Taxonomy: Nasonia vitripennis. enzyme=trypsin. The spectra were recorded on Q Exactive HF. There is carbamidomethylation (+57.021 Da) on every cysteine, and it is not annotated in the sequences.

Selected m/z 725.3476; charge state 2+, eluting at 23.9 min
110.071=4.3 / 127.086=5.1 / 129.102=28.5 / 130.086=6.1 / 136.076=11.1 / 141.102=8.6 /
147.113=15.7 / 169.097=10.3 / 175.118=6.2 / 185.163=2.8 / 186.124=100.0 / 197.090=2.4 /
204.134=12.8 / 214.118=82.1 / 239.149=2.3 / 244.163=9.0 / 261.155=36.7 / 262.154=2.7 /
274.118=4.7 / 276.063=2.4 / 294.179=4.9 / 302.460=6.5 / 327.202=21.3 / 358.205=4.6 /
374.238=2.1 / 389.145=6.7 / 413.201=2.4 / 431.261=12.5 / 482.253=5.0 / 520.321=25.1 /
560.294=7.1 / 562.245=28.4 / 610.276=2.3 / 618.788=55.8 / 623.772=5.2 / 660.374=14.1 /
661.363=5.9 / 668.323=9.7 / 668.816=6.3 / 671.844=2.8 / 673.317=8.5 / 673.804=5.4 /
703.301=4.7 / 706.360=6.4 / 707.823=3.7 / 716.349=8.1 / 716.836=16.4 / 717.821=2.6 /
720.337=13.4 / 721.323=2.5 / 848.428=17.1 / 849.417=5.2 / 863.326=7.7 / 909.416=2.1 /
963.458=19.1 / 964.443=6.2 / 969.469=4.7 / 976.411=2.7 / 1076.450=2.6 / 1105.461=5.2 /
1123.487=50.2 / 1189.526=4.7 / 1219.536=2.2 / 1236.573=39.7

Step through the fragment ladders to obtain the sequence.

The 2+ precursor ion, m/z 725.3476, has neutral mass 1448.681 Da.

Reading from the C-terminal end, the y series starts at water plus a proton (19.018):
y1 147.113: +128.095 = K
y2 204.134: +57.021 = G
y3 261.155: +57.021 = G
y4 374.238: +113.083 = L/I
y5 431.261: +57.023 = G
y7 720.337: +289.076 = a gap consistent with C(+57.02) + E
y8 848.428: +128.091 = K
y9 963.458: +115.030 = D
y10 1123.487: +160.029 = C(+57.02)
y11 1236.573: +113.086 = L/I
Beyond the last y ion, up to the whole peptide (MH+): 213.11 = a gap consistent with G + R, or N + V

Start at 1.007 (a proton) and follow the b series from the N-terminus:
b2 214.118: +213.111 = a gap consistent with G + R, or N + V
b3 327.202: +113.084 = L/I
b(n) 1076.450: +749.248 = a gap that this step does not resolve
b(n) 1189.526: +113.076 = L/I
From the last b ion to the whole peptide (MH+ - H2O): 242.15 = a gap consistent with K + N

Together the steps give [213.111]LCDK[289.076]GLGGK, with each open stretch written as its mass. Mass does not tell L from I, so L stands for either.

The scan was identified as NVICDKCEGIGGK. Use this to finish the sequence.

213.111 Da is NV, whose residues add up to 213.111.
289.076 Da is C(cam)E, whose residues add up to 289.073.
The peptide's calculated mass is 1448.675 Da.

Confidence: confident
Assigned peaks: 129.102 is y1-H2O, 130.086 is y1-NH3, 147.113 is y1, 186.124 is a2, 197.090 is b2-NH3, 204.134 is y2, 214.118 is b2, 261.155 is y3, 276.063 is internal CD, 327.202 is b3, 374.238 is y4, 431.261 is y5, 562.245 is y10(2+), 610.276 is y11-NH3(2+), 618.788 is y11(2+), 668.323 is y12(2+), 703.301 is y7-NH3, 716.836 is parent-NH3(2+), 720.337 is y7, 848.428 is y8, 963.458 is y9, 1076.450 is b9, 1123.487 is y10, 1189.526 is b10, 1219.536 is y11-NH3, 1236.573 is y11